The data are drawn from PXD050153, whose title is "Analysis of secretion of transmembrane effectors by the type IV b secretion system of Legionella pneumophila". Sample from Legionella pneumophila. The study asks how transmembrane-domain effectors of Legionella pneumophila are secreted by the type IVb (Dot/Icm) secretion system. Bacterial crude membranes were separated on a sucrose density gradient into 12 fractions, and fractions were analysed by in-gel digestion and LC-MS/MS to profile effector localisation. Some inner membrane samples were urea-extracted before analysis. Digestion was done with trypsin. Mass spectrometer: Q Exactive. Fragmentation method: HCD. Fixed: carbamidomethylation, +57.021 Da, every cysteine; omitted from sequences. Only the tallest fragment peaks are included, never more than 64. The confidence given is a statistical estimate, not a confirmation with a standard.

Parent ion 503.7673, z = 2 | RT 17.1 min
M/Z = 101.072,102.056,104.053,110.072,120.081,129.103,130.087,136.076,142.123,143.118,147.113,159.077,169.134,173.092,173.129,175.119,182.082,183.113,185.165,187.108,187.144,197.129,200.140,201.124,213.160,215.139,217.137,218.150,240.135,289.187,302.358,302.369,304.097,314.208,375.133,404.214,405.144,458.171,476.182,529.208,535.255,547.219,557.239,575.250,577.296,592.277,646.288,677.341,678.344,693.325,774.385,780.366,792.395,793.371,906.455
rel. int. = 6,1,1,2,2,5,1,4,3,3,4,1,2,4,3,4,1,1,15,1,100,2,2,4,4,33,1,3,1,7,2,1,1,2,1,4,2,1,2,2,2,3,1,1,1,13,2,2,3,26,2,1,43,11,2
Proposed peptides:
* TIVTGMDAAK, probability 0.99
PTMs: none; Chemical formula: C42H75N11O15S; Bond coverage: 8 of 9; Taxon: Legionella pneumophila; Measured neutral mass: 1005.520 Da; Cleavage: one end was not made by the enzyme
Annotation:
147.113 y1
218.150 y2
289.187 y3
404.214 y4
535.255 y5
592.277 y6
693.325 y7
792.395 y8
215.139 b2
314.208 b3
129.103 y1-H2O
130.087 y1-NH3
200.140 y2-H2O
201.124 y2-NH3
575.250 y6-NH3
774.385 y8-H2O
197.129 b2-H2O
187.144 a2
159.077 internal TG
185.165 internal IV-CO
213.160 internal IV
304.097 internal GMD
375.133 internal GMDA
405.144 internal TGMD
104.053 imm(M)